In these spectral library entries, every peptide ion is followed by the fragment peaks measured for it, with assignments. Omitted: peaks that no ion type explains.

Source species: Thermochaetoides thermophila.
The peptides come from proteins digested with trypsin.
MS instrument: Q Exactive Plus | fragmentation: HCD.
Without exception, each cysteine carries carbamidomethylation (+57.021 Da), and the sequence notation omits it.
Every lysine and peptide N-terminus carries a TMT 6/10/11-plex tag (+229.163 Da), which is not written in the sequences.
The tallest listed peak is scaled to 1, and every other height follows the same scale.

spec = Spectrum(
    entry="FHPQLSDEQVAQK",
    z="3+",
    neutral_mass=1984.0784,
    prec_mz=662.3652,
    Mz=np.array([198.123, 226.118, 230.169, 258.107, 339.201, 349.242, 370.207, 376.274, 377.237, 426.749, 460.165, 461.259, 470.265, 486.299, 504.333, 514.296, 518.773, 527.778, 541.260, 558.343, 575.370, 583.294, 592.300, 647.324, 647.819, 656.328, 657.407, 670.303, 674.438, 705.861, 711.413, 739.407, 785.470, 802.495, 824.495, 852.491, 913.529, 914.519, 921.515, 931.537, 939.526, 1046.569, 1054.545, 1116.569, 1133.597, 1183.592, 1246.686, 1311.650]),
    relInt=np.array([0.025, 0.129, 0.127, 0.030, 0.047, 0.025, 0.438, 0.375, 0.136, 0.166, 0.030, 0.052, 0.085, 0.124, 0.411, 0.799, 0.055, 0.395, 0.091, 0.050, 1.000, 0.025, 0.301, 0.049, 0.059, 0.379, 0.028, 0.026, 0.385, 0.038, 0.030, 0.162, 0.081, 0.097, 0.030, 0.096, 0.040, 0.024, 0.023, 0.073, 0.037, 0.065, 0.105, 0.030, 0.126, 0.135, 0.062, 0.076]),
    ion=["int(PQ-CO)", "int(PQ)", "whole tag", "int(EQ)", "int(PQL)", "a1", "b4²⁺", "y1", "b1", "b5²⁺", "int(SDEQ)", "b6-H2O²⁺", "b6²⁺", "a2", "y2", "b2", "b7-H2O²⁺", "b7²⁺", "int(PQLSD)", "y3-NH3", "y3", "b8-H2O²⁺", "b8²⁺", "b9-H2O²⁺", "b9-NH3²⁺", "b9²⁺", "y4-NH3", "int(PQLSDE)", "y4", "b10²⁺", "a4", "b4", "y5-NH3", "y5", "a5", "b5", "y6-H2O", "y6-NH3", "b6-H2O", "y6", "b6", "y7", "b7", "y8-NH3", "y8", "b8", "y9", "b9"]
)
Conf.: almost certain, 99%

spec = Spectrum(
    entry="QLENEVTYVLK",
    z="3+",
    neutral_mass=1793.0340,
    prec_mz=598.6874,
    Mz=np.array([102.055, 136.075, 183.112, 201.123, 226.082, 230.170, 235.143, 237.123, 244.092, 263.138, 265.118, 358.228, 376.275, 471.311, 489.359, 572.359, 588.427, 600.354, 714.397, 751.490, 815.445, 843.439, 852.538, 942.508, 1025.546, 1043.555, 1188.604, 1206.619]),
    relInt=np.array([0.051, 0.434, 0.048, 0.037, 0.033, 0.128, 0.074, 0.114, 0.075, 0.028, 0.072, 0.067, 0.577, 0.131, 1.000, 0.394, 0.454, 0.260, 0.326, 0.274, 0.119, 0.828, 0.311, 0.199, 0.357, 0.190, 0.031, 0.036]),
    ion=["imm(E)", "imm(Y)", "int(VT-H2O)", "int(VT)", "int(EN-H2O)", "whole tag", "int(YV-CO)", "int(TY-CO)", "int(EN)", "int(YV)", "int(TY)", "b1", "y1", "b2", "y2", "a3", "y3", "b3", "b4", "y4", "a5", "b5", "y5", "b6", "b7-H2O", "b7", "b8-H2O", "b8"]
)
Conf.: highly likely, 90%

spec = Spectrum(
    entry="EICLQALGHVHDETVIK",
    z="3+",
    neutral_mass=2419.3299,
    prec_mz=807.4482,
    Mz=np.array([110.071, 209.139, 230.169, 237.134, 253.092, 359.211, 376.274, 472.296, 489.358, 526.799, 535.805, 585.337, 588.427, 626.338, 632.325, 653.869, 675.872, 682.379, 689.474, 730.408, 738.922, 744.405, 745.407, 800.505, 801.444, 801.914, 818.517, 866.435, 866.940, 873.468, 907.956, 916.958, 933.544, 944.505, 957.489, 966.489, 975.024, 1031.564, 1052.591, 1057.588, 1070.601, 1114.610, 1169.671, 1223.674, 1251.670, 1350.735, 1363.745, 1364.749]),
    relInt=np.array([0.505, 0.051, 0.196, 0.082, 0.083, 0.102, 0.450, 0.083, 0.332, 0.058, 0.321, 0.093, 0.216, 0.544, 0.190, 0.070, 0.333, 0.068, 0.301, 0.090, 0.063, 0.153, 0.177, 0.069, 0.236, 0.317, 0.405, 0.109, 0.148, 0.307, 0.153, 0.079, 0.627, 0.499, 0.060, 0.108, 0.066, 0.067, 0.071, 0.337, 1.000, 0.802, 0.233, 0.086, 0.239, 0.066, 0.057, 0.058]),
    ion=["imm(H)", "int(HV-CO)", "whole tag", "int(HV)", "int(HD)", "b1", "y1", "b2", "y2", "y7-H2O²⁺", "y7²⁺", "y8²⁺", "y3", "b9²⁺", "b3", "y9²⁺", "b10²⁺", "y10²⁺", "y4", "y11-NH3²⁺", "y11²⁺", "b11²⁺", "b4", "y5-H2O", "parent-H2O³⁺", "b12²⁺", "y5", "b13²⁺", "b13²⁺+i", "b5", "b14-H2O²⁺", "b14²⁺", "y6", "b6", "b15-H2O²⁺", "b15²⁺", "y15²⁺", "y16²⁺", "y7-H2O", "b7", "y7", "b8", "y8", "a9", "b9", "b10", "y10", "y10+i"]
)
Conf.: almost certain, 99%

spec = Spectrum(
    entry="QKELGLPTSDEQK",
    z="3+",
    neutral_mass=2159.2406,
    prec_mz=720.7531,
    Mz=np.array([171.113, 199.107, 230.170, 358.225, 376.275, 401.167, 422.767, 479.309, 504.333, 507.820, 517.270, 564.362, 612.889, 615.367, 633.376, 663.412, 706.929, 714.750, 748.404, 764.441, 828.962, 829.464, 835.435, 844.530, 892.994, 902.013, 936.483, 957.620, 1014.633, 1015.522, 1033.534, 1099.722, 1127.717, 1203.639, 1316.722]),
    relInt=np.array([0.061, 0.054, 0.305, 0.041, 0.230, 0.045, 0.289, 0.203, 0.202, 0.813, 0.281, 0.912, 0.048, 0.041, 0.307, 0.086, 0.041, 0.208, 0.200, 0.243, 0.085, 0.096, 0.380, 0.065, 0.060, 0.116, 0.270, 0.059, 0.276, 0.056, 1.000, 0.190, 0.368, 0.118, 0.053]),
    ion=["int(LG)", "int(PT)", "whole tag", "b1", "y1", "int(PTSD)", "b3²⁺", "b4²⁺", "y2", "b5²⁺", "y7²⁺", "b6²⁺", "b7²⁺", "y3-H2O", "y3", "b8²⁺", "b9²⁺", "parent-H2O³⁺", "y4", "b10²⁺", "b11²⁺", "b11²⁺+i", "y5", "b3", "b12²⁺", "y12²⁺", "y6", "b4", "b5", "y7-H2O", "y7", "a6", "b6", "y9", "y10"]
)
Conf.: almost certain, 99%